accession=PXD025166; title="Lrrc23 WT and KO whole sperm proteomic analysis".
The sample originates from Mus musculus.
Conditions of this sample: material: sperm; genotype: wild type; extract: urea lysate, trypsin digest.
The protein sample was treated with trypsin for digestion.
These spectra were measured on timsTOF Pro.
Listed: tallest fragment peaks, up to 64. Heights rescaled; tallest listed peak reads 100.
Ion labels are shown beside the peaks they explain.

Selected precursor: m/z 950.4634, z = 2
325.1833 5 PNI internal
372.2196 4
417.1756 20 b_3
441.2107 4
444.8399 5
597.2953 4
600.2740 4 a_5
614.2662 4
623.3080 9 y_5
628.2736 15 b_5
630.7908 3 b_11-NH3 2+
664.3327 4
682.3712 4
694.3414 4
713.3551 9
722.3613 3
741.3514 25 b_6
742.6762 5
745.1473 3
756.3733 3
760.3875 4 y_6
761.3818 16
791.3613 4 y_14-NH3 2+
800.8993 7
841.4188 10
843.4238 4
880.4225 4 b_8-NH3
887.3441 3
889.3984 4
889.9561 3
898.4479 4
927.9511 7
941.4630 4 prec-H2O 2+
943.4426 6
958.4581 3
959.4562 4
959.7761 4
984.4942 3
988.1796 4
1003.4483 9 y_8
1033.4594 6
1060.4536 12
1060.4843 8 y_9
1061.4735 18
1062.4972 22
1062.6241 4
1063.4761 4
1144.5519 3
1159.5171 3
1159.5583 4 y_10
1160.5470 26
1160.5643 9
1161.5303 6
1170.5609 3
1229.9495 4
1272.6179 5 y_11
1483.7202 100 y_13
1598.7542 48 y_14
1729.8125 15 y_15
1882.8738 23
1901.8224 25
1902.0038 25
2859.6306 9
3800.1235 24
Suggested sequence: [+57.0215]-IMDPNIVGNEHYDVAR (fairly confident, 85%) / none of these (doubtful, 15%)
Elemental formula: C81H126N24O27S
Precursor error: +9.3 ppm
Bonds covered: 9 of 15
Protein: ATP synthase F(1) complex catalytic subunit beta, mitochondrial (Atp5f1b, P56480)
Residues: 407-422
Organism: Mus musculus
Residues the ladder does not order: P4-N5, N9-E10, Y12-R16